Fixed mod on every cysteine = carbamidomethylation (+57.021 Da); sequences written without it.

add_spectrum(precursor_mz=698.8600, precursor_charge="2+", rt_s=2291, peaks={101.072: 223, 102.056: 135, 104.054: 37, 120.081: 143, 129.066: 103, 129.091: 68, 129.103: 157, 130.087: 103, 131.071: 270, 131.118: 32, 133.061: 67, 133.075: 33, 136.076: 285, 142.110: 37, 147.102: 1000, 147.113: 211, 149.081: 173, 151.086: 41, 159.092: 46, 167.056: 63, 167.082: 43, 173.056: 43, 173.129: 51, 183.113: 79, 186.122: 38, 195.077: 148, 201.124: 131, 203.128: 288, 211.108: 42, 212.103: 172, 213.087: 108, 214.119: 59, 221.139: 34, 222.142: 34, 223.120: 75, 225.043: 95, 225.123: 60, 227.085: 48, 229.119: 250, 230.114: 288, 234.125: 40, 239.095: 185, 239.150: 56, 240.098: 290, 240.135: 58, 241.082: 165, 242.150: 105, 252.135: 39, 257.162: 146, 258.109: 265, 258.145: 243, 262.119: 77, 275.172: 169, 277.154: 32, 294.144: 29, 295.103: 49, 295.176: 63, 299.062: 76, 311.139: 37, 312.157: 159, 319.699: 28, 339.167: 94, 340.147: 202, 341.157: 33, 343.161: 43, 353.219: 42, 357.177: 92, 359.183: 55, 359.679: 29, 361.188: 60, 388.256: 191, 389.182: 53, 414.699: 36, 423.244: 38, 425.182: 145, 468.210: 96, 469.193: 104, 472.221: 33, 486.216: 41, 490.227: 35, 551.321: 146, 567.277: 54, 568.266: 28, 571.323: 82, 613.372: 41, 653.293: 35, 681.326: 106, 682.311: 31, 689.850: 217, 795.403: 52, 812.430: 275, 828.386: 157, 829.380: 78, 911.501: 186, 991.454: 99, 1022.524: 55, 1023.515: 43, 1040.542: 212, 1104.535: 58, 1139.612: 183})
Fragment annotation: y1 +K 147.113, y2 +Q 275.172, y3 +L 388.256, y4 +Y 551.321, y6 +NF 812.430, y7 +V 911.501, y8 +E 1040.542, y9 +V 1139.612, b2 +QE 258.109, b3 +V 357.177, b4 +E 486.216, y1-18 129.103, y1-17 130.087, y2-18 257.162, y2-17 258.145, y6-17 795.403, y8-18 1022.524, y8-17 1023.515, b2-18 240.098, b2-17 241.082, b3-18 339.167, b3-17 340.147, b4-18 468.210, b4-17 469.193, b5-18 567.277, b5-17 568.266, b6-18 681.326, b6-17 682.311, b7-18 828.386, b7-17 829.380, b8-18 991.454, b9-18 1104.535, a1 101.072, a2 230.114, prec-18^2 689.850, int. EV-28 201.124, int. EV-18 211.108, int. VN 214.119, int. EV 229.119, int. NF-28 234.125, int. LQ 242.150, int. NF 262.119, int. YL 277.154, int. FY 311.139, int. EVN 343.161, int. VNF 361.188, int. NFY 425.182, int. EVNF 490.227, immonium E 102.056, immonium F 120.081, immonium Y 136.076
Sequence: QEVEVNFYLQK
Certainty: confident, 99%
Modifications: none; Theoretical neutral mass: 1395.7034 Da; Precursor error: +1.4 ppm; Precursor neutral mass: 1395.705 Da; Stretches of unproven order: Q1-E2, N6-F7

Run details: Proteolysis was carried out with trypsin. Note that the data were acquired on Q Exactive HF with HCD fragmentation.